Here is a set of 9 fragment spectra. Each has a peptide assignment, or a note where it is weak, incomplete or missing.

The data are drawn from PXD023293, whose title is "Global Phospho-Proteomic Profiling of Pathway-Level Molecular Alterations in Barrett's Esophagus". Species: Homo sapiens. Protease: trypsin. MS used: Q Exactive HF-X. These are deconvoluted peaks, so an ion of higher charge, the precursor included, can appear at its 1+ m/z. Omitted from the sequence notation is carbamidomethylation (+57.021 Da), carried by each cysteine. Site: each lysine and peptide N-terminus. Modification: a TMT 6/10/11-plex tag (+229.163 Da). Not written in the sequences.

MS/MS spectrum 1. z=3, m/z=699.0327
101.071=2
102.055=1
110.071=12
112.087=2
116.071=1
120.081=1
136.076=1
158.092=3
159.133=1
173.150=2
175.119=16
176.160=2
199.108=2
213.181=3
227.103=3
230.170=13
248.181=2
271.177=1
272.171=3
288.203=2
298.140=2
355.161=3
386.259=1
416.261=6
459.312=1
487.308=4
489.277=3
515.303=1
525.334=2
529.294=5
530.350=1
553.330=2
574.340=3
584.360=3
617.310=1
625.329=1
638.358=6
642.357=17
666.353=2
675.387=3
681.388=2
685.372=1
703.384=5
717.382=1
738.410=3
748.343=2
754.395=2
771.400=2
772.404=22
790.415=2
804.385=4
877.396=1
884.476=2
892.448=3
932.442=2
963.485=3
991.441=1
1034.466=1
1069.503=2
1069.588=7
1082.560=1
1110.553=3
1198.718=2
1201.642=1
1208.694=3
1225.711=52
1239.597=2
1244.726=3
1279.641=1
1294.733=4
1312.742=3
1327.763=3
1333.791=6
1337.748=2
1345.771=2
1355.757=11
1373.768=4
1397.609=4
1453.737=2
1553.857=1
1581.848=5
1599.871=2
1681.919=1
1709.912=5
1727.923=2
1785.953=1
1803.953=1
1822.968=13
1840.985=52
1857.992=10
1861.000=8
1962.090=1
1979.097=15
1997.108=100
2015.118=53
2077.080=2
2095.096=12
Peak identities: none
Putative IDs: unidentified
Measured neutral mass: 2094.076 Da

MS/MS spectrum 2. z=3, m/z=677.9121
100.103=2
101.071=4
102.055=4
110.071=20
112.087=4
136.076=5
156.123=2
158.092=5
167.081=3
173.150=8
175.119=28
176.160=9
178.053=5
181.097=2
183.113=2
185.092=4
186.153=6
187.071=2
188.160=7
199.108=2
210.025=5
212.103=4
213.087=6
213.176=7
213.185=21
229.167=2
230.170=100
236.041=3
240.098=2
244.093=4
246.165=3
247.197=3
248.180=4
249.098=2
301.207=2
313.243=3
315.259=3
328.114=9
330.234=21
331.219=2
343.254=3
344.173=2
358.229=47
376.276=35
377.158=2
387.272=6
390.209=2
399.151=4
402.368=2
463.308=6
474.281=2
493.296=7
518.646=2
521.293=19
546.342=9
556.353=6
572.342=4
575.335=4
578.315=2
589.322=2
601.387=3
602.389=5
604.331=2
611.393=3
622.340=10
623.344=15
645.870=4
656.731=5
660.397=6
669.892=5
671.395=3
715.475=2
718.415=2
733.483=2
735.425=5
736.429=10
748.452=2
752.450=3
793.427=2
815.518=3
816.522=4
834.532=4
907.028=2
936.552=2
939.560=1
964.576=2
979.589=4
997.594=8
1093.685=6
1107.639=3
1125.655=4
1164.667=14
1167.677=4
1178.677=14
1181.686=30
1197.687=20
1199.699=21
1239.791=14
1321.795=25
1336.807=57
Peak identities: none
Putative IDs: unknown
Measured neutral mass: 2030.714 Da

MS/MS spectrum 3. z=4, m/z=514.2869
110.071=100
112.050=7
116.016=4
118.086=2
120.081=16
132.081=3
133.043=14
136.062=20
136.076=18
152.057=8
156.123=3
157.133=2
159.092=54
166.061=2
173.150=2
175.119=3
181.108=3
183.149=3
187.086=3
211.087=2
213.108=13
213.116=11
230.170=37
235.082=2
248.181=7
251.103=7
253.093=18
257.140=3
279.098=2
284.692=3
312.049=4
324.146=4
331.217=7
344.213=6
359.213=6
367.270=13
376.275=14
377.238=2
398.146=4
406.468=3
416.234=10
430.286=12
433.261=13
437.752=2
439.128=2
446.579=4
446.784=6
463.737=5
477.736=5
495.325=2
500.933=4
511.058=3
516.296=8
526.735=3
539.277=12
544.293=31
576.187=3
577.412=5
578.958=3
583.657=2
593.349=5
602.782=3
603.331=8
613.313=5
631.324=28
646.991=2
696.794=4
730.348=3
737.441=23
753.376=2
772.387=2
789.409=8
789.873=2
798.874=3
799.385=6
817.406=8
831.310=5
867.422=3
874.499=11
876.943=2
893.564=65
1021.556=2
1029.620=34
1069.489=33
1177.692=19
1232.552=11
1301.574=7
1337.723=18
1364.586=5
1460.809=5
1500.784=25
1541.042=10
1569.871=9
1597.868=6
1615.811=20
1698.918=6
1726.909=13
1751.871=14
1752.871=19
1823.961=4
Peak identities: none
Putative IDs: no peptide assigned
Measured neutral mass: 2053.118 Da

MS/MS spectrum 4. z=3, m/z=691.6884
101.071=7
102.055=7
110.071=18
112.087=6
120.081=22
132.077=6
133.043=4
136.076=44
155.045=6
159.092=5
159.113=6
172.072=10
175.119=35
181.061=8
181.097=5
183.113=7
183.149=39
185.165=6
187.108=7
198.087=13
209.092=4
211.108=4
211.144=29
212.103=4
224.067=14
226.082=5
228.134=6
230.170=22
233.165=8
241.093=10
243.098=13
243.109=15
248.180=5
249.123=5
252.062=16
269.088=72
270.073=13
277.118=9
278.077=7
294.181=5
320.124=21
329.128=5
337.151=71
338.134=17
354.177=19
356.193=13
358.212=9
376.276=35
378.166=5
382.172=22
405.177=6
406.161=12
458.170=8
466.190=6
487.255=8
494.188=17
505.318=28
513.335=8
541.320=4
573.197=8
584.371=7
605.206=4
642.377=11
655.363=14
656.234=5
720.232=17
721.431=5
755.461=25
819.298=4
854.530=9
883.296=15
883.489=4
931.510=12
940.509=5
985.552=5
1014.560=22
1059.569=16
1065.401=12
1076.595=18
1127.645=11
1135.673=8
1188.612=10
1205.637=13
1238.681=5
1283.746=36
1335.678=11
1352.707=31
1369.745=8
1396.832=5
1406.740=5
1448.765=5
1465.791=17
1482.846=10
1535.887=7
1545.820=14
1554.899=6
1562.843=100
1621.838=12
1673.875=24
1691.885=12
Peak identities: none
Putative IDs: unassigned
Measured neutral mass: 2072.043 Da

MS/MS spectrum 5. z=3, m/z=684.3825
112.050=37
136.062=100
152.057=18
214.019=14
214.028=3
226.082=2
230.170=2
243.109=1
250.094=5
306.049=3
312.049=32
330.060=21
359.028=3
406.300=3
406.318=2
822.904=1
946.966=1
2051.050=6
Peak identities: none
Putative IDs: not identified
Measured neutral mass: 2050.126 Da

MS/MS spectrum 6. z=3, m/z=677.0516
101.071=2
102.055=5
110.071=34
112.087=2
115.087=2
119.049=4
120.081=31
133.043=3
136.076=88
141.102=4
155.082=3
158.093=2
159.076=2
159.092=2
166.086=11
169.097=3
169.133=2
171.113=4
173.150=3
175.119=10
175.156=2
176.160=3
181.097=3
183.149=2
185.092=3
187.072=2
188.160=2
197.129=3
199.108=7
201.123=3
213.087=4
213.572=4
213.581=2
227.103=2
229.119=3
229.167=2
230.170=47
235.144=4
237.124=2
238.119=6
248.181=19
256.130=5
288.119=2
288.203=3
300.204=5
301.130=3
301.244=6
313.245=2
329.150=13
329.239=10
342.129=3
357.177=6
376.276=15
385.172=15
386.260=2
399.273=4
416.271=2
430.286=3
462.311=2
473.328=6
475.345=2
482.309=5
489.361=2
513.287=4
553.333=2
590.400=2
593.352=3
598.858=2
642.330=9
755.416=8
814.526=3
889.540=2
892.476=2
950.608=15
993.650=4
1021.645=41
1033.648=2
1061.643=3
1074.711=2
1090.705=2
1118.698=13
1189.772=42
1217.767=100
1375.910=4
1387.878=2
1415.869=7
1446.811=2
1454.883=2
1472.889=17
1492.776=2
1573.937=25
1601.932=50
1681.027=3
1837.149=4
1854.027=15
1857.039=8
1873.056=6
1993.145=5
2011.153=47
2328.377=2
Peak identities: none
Putative IDs: unknown
Measured neutral mass: 2028.133 Da

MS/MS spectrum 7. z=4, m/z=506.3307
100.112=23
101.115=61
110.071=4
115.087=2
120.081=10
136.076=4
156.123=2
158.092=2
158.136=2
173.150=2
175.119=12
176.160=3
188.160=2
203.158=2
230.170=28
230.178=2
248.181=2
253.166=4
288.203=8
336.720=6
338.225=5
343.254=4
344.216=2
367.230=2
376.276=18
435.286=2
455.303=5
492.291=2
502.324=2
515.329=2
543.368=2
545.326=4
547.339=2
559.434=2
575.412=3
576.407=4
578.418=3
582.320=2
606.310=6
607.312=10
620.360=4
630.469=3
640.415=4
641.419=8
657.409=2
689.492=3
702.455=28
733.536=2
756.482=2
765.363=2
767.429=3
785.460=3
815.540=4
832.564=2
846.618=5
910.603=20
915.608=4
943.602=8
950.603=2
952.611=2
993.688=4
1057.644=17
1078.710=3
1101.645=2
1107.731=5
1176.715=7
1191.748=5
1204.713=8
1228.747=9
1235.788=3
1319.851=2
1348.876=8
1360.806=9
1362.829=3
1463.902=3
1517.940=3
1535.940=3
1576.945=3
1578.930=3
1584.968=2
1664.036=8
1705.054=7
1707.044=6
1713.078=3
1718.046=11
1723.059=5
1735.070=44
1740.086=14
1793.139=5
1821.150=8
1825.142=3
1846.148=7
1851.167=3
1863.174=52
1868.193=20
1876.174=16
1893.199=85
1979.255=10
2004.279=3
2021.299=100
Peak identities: none
Putative IDs: unknown
Measured neutral mass: 2021.294 Da

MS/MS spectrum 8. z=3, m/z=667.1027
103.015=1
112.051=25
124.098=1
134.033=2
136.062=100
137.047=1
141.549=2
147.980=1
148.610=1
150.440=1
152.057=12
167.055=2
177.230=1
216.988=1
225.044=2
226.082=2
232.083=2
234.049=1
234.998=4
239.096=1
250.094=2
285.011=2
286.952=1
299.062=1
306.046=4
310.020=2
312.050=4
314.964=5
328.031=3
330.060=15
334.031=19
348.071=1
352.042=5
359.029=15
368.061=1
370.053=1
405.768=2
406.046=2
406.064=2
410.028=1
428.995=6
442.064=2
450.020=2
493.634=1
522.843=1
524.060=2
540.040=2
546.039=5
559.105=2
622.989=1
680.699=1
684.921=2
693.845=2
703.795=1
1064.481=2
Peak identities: none
Putative IDs: unidentified
Measured neutral mass: 1998.286 Da

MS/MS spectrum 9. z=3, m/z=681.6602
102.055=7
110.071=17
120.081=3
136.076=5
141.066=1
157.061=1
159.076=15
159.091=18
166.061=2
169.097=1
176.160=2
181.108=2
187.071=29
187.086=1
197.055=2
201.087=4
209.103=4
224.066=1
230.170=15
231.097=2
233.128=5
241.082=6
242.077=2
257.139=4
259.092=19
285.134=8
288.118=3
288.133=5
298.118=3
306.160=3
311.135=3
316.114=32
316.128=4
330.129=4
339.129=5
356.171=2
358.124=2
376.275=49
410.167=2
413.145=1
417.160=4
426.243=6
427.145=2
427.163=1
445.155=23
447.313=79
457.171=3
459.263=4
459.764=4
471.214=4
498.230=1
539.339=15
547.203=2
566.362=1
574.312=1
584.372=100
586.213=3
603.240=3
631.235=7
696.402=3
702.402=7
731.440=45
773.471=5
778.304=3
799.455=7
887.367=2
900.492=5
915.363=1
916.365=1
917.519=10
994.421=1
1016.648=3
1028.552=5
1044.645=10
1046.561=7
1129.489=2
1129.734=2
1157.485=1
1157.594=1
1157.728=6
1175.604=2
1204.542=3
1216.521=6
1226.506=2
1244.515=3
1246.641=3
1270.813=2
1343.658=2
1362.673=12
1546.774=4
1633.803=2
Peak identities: none
Putative IDs: unknown
Measured neutral mass: 2041.959 Da